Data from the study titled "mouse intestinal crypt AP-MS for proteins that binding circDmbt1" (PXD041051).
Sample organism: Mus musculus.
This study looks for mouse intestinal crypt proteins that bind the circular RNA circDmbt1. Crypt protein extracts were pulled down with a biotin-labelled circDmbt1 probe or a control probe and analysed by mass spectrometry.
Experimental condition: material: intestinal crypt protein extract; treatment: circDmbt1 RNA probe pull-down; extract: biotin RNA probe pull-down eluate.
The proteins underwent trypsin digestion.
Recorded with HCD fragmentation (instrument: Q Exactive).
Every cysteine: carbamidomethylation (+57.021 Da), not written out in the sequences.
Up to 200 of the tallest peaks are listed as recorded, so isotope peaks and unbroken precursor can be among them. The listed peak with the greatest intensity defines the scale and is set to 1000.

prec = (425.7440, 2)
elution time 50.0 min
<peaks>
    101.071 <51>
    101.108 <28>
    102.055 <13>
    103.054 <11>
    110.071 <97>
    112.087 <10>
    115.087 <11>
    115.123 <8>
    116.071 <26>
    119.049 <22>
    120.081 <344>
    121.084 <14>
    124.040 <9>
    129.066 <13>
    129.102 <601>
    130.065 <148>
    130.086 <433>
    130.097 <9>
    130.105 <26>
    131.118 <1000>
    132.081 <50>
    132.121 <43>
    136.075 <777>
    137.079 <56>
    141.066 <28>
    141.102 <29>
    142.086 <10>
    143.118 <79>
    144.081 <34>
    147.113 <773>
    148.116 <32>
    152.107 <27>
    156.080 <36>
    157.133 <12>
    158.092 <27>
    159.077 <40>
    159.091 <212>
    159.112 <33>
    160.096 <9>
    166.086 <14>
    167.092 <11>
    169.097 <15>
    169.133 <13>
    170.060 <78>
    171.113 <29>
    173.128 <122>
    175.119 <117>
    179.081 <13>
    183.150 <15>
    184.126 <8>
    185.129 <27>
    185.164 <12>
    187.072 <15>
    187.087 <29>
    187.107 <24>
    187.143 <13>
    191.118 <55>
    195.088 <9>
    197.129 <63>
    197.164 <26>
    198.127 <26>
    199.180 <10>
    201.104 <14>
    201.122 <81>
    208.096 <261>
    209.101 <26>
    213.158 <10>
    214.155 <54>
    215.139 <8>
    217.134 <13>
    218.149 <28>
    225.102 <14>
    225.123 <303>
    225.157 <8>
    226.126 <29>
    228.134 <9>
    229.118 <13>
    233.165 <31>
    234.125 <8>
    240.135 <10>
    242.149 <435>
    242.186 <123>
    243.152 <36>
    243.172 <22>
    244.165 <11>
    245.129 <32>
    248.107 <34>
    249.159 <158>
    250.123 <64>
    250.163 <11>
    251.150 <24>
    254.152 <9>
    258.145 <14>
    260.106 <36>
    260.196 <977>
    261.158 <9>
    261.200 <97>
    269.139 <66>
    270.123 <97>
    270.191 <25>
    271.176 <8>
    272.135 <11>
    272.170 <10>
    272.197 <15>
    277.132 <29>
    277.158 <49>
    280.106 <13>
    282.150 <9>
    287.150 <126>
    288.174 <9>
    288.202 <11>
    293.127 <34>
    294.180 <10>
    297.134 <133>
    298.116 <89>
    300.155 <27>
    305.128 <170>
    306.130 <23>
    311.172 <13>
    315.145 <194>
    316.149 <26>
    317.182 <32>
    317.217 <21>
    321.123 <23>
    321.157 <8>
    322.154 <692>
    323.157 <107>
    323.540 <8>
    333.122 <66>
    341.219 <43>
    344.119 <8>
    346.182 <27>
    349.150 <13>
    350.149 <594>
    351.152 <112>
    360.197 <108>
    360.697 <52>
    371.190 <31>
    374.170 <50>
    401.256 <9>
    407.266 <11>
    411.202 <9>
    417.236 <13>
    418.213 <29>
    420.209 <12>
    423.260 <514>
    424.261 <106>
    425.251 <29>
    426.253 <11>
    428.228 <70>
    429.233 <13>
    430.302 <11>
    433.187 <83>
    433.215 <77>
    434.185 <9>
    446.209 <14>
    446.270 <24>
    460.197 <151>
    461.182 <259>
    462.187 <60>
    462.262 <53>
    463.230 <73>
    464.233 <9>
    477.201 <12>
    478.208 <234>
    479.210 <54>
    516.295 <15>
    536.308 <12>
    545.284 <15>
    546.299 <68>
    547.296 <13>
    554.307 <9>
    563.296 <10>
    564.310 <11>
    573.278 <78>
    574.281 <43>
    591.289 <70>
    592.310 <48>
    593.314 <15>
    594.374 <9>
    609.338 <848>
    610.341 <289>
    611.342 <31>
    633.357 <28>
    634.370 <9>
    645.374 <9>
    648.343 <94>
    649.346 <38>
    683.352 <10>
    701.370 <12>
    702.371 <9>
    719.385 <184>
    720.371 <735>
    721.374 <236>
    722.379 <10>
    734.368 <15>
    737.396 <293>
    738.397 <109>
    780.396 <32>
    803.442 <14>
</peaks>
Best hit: IQMAFLK
Conf.: about even
Next best: QIMAFLK, less likely
The order of two neighbouring residues is in doubt.
Neutral mass: 849.473 Da
Peaks accounted for, assuming the first: 147.113 y1 +K, 260.196 y2 +L, 407.266 y3 +F, 609.338 y5 +MA, 737.396 y6 +Q, 242.149 b2 +IQ, 591.289 b5 +MAF, 129.102 y1-18, 130.086 y1-17, 242.186 y2-18, 243.172 y2-17, 592.310 y5-17, 720.371 y6-17, 225.123 b2-17, 573.278 b5-18, 214.155 a2, 563.296 a5, 417.236 p-17^2+, 350.149 int(MAF), 478.208 int(QMAF), 101.071 immonium Q, 101.108 immonium K, 120.081 immonium F, 121.084 immonium F M+1, 148.116 y1 M+1, 226.126 b2-17 M+1, 243.152 b2 M+1, 261.200 y2 M+1, 351.152 int(MAF) M+1, 479.210 int(QMAF) M+1, 574.281 b5-18 M+1, 593.314 y5-17 M+1, 610.341 y5 M+1, 611.342 y5 M+2, 721.374 y6-17 M+1, 722.379 y6-17 M+2, 738.397 y6 M+1